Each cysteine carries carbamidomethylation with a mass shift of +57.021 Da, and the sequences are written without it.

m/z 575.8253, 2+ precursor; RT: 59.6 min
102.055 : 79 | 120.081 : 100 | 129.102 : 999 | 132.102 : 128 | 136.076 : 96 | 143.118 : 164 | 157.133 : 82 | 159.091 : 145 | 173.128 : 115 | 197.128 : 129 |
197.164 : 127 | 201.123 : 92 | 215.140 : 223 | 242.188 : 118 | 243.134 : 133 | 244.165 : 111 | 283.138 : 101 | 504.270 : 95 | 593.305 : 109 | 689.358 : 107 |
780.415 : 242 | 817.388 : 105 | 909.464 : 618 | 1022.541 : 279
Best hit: KLEYLELSR - 99%
Modified residues: none | Monoisotopic mass: 1149.6394 Da | Error: -2.9 ppm | Bond coverage: 4 of 8 | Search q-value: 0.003 | Order taken from the database: Y4-L5, E6-R9
Assigned peaks:
504.270  y4
780.415  y6
909.464  y7
1022.541  y8
242.188  b2
102.055  imm. E
136.076  imm. Y

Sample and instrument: Organisms in this study: Physcomitrium patens and Arabidopsis thaliana. The peptides result from digestion with trypsin. The experiment used Q Exactive as its mass spectrometer.